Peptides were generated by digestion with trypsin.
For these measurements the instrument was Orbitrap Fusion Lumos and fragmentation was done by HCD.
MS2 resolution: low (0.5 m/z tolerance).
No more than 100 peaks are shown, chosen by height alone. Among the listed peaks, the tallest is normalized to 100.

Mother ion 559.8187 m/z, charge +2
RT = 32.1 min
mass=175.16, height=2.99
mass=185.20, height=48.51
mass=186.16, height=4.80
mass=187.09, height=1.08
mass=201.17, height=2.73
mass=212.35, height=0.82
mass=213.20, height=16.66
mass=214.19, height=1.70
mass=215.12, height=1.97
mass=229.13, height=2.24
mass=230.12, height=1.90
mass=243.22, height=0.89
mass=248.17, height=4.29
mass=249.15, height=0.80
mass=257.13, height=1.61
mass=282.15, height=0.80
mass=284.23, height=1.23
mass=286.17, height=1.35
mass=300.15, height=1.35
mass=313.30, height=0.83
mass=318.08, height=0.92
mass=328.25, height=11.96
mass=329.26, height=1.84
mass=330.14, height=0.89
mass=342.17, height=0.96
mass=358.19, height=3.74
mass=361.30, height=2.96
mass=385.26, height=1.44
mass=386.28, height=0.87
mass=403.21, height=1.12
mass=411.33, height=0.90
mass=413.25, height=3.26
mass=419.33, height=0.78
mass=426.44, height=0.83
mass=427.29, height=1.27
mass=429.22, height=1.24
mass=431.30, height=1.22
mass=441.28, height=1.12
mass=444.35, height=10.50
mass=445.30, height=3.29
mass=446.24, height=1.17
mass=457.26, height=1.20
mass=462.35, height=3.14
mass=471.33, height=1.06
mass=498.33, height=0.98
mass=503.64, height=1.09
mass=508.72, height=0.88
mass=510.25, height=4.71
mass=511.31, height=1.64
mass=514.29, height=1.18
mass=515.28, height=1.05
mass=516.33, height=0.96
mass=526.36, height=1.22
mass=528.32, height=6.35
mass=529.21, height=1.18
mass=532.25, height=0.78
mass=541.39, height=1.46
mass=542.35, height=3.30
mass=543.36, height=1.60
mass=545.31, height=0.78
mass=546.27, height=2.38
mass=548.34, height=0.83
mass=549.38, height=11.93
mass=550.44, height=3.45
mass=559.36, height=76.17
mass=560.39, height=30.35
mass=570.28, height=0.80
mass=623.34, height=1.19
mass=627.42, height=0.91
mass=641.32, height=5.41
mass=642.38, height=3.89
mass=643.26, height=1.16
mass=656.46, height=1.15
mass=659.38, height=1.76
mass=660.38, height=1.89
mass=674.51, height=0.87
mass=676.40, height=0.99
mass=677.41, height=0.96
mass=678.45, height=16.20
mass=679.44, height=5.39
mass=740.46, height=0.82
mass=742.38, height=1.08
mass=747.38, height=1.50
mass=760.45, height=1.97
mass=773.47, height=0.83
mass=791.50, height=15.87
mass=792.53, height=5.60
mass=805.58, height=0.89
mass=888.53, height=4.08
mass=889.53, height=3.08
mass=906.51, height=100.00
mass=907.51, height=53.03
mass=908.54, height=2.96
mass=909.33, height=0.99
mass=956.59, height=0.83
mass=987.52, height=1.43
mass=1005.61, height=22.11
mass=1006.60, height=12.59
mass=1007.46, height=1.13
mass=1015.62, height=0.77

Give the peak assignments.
{"248.17": "y2", "361.30": "y3", "462.35": "y4", "549.38": "y5", "678.45": "y6", "791.50": "y7", "906.51": "y8", "1005.61": "y9", "213.20": "b2", "328.25": "b3", "444.35": "y4-H2O", "888.53": "y8-H2O", "185.20": "a2", "413.25": "a4", "542.35": "a5", "550.44": "y5 13C", "679.44": "y6 13C", "792.53": "y7 13C", "907.51": "y8 13C", "1006.60": "y9 13C"}

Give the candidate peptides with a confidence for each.
1. IVDLESTITK (99%)

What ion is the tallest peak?
The peak at m/z 906.51 is assigned to y8, which represents the last 8 residues (DLESTITK), charge 1+.